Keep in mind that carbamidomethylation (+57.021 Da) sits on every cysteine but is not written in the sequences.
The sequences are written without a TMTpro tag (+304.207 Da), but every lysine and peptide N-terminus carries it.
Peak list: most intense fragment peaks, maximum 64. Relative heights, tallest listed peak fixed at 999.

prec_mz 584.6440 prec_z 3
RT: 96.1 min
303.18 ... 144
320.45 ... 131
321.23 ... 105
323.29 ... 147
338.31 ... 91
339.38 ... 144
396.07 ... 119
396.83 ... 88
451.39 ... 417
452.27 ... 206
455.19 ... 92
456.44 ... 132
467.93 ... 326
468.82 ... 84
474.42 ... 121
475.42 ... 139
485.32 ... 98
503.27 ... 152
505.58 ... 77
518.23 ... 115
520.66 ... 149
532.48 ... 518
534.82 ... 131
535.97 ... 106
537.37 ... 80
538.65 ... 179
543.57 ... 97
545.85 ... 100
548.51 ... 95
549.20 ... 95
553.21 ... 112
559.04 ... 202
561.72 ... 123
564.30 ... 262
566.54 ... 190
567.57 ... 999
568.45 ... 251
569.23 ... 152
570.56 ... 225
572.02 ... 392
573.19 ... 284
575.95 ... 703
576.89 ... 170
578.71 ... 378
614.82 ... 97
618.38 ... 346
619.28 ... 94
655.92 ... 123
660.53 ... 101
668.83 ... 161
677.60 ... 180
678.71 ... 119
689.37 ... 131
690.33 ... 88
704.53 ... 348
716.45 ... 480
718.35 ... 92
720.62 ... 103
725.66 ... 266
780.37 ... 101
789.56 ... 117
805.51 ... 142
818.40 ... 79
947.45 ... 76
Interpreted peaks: 303.18 -> y2 +QR, 503.27 -> y4 +SI, 618.38 -> y5 +D, 689.37 -> y6 +A, 818.40 -> y7 +E, 947.45 -> y8 +E, 474.42 -> y8++, 564.30 -> b3 +TSA, 805.51 -> b5 +LQ, 467.93 -> b6++ +E, 532.48 -> b7++ +E, 567.57 -> b8++ +A, 668.83 -> b10++ +DS, 725.66 -> b11++ +I, 789.56 -> b12++ +Q, 485.32 -> y4-H2O, 716.45 -> b11-H2O++, 578.71 -> parent-H2O+++, 619.28 -> y5 M+1
Suggested sequence: TSALQEEADSIQR
How sure: 0.99
Competing matches: none close
Formula: C66[13C]7H123N19[15N]2O28
Error: +4.5 ppm
Intensity explained: 40%
Cleavages seen: 9 of 12
Protein match: Nesprin-2 (SYNE2, Q8WXH0)
Precursor neutral mass: 1750.910 Da
Order taken from the database: T1-A3, L4-Q5

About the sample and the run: Organism(s): Homo sapiens. Sample conditions: strain: HEK293A; material: cells; extract: streptavidin pulldown of biotinylated proteins; multiplexed conditions: Galphaq(Q209L)-TurboID, Galphaq(wild type)-TurboID, TurboID-CaaX control. Proteolytic enzyme: trypsin. Which instrument and fragmentation? Orbitrap Fusion and CID. The fragment scans are low resolution (about ±0.5 m/z).